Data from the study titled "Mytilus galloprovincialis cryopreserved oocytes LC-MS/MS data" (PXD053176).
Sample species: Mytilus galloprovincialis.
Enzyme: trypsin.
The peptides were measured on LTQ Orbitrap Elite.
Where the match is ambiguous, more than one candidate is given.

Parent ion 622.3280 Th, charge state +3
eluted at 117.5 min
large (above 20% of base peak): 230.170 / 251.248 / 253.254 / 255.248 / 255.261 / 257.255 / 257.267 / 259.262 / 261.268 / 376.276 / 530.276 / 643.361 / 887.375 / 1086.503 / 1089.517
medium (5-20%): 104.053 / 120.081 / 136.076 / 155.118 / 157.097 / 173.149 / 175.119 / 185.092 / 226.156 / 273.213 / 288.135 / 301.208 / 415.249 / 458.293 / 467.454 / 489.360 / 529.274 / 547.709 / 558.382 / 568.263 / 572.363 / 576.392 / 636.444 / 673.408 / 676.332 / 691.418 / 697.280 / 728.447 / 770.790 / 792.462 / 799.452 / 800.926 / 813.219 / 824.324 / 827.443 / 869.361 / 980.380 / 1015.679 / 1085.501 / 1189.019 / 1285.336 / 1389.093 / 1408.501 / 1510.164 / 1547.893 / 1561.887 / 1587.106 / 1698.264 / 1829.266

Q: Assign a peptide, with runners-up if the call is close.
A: [TMT6plex]-ANDLPSMDTDSLK[TMT6plex] (99%)

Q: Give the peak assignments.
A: 104.053 M immonium, 230.170 whole tag, 273.213 a1, 301.208 b1, 376.276 y1, 415.249 b2, 489.360 y2, 530.276 b3, 558.382 y3-H2O, 576.392 y3, 643.361 b4, 673.408 y4-H2O, 691.418 y4, 792.462 y5, 799.452 a6, 827.443 b6

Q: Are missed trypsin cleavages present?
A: None present.

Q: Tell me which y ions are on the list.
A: y1, y2, y3, y4 and y5.